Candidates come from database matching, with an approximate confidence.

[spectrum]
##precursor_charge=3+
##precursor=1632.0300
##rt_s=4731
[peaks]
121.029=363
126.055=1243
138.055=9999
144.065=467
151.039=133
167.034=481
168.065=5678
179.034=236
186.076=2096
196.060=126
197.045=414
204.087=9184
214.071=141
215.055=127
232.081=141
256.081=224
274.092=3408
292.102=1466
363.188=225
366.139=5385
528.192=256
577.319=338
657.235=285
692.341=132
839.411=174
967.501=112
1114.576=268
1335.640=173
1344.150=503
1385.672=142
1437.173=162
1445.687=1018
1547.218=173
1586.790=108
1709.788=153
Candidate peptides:
1. LGAC(cam)N(HexNAc4Hex5NeuAc2)DTLQQLMEVFKFDTISEK with an M+2 precursor (prob. 0.90)
Modifications: carbamidomethylation on C4 and an N-glycan of composition HexNAc4Hex5NeuAc2 on N5
Explained intensity: 91%
Bonds covered: 7 of 22
Observed mass: 4893.068 Da (M+2 peak)
Peak labels: [(138.055, "ox HexNAc fragment"), (204.087, "ox HexNAc"), (168.065, "ox HexNAc-2H2O"), (366.139, "ox HexHexNAc"), (274.092, "ox NeuAc-H2O"), (186.076, "ox HexNAc-H2O"), (292.102, "ox NeuAc"), (1445.687, "Y1++"), (1344.150, "Y0++"), (144.065, "ox HexNAc fragment"), (577.319, "y5"), (657.235, "ox HexHexNAcNeuAc"), (1114.576, "y9"), (528.192, "ox Hex2HexNAc"), (363.188, "y3"), (839.411, "y7"), (1547.218, "Y2++"), (692.341, "y6"), (967.501, "y8"), (1586.790, "y13")]

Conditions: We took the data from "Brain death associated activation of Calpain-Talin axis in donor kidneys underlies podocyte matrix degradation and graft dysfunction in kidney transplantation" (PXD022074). The biological material was derived from Homo sapiens. Recorded for this sample: run type: fraction series; material: kidney cortex biopsy, pooled; fraction: gel slice 12. Enzyme: trypsin. Analysis was carried out on Q Exactive HF.